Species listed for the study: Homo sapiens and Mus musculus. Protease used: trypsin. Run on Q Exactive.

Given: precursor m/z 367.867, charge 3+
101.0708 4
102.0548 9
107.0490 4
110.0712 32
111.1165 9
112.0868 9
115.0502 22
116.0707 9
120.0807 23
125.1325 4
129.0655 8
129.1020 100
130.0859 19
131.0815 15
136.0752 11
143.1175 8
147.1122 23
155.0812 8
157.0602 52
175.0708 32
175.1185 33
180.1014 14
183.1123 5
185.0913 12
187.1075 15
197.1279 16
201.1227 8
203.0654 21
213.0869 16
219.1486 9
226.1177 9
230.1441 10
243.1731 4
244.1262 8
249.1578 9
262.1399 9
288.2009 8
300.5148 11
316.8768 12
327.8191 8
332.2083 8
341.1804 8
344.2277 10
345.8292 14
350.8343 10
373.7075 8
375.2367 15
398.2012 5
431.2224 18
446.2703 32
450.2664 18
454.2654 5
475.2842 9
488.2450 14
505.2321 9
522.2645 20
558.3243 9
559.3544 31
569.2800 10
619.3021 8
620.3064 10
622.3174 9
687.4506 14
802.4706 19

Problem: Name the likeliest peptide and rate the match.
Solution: SDPDKLATVR
Assignment confidence: 99%

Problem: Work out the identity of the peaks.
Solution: imm R-NH3 = 112.0868, a2 = 175.0708, y1 = 175.1185, b2 = 203.0654, y8 3+ = 300.5148, PDK internal = 341.1804, y6 2+ = 344.2277, y3 = 375.2367, y4 = 446.2703, y8 2+ = 450.2664, PDKL internal = 454.2654, y5 = 559.3544, y6 = 687.4506, y7 = 802.4706